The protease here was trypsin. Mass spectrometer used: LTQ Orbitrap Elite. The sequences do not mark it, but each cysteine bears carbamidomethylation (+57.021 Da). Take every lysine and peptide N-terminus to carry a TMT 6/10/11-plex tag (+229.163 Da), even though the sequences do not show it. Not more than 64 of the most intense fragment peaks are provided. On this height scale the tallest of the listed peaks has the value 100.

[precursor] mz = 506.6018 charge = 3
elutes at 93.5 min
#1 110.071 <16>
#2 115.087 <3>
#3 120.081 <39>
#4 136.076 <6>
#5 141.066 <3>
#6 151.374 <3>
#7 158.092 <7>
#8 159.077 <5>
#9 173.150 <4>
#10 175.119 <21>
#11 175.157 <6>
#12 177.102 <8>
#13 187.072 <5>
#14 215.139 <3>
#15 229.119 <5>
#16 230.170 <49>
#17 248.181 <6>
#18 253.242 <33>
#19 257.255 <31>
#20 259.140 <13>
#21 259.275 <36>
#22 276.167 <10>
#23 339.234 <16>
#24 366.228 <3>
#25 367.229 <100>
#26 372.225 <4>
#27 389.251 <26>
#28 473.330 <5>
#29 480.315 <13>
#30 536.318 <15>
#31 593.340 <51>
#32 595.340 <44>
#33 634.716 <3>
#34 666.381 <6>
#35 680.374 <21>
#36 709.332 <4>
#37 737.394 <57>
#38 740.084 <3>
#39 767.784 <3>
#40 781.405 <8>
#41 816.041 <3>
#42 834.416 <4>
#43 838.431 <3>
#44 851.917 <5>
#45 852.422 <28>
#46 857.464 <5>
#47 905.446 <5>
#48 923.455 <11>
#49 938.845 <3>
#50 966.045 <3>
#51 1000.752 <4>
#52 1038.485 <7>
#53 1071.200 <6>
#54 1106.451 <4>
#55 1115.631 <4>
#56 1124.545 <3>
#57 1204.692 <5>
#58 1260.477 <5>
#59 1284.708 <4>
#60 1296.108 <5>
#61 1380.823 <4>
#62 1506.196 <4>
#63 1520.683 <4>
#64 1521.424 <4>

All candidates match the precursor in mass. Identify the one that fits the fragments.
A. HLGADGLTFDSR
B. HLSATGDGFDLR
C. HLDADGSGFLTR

HLDADGSGFLTR, option C.

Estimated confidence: 99%
Peak annotations:
| m/z | ion |
|---|---|
| 175.119 | y1 |
| 276.167 | y2 |
| 389.251 | y3 |
| 536.318 | y4 |
| 593.340 | y5 |
| 680.374 | y6 |
| 737.394 | y7 |
| 852.422 | y8 |
| 923.455 | y9 |
| 1038.485 | y10 |
| 367.229 | b1 |
| 480.315 | b2 |
| 595.340 | b3 |
| 666.381 | b4 |
| 781.405 | b5 |
| 838.431 | b6 |
| 158.092 | y1-NH3 |
| 259.140 | y2-NH3 |
| 372.225 | y3-NH3 |
| 834.416 | y8-H2O |
| 905.446 | y9-H2O |
| 339.234 | a1 |
| 159.077 | int DA-CO |
| 187.072 | int DA |
| 215.139 | int LT |
| 229.119 | int LD |
| 110.071 | immonium H |
| 120.081 | immonium F |
| 230.170 | whole tag |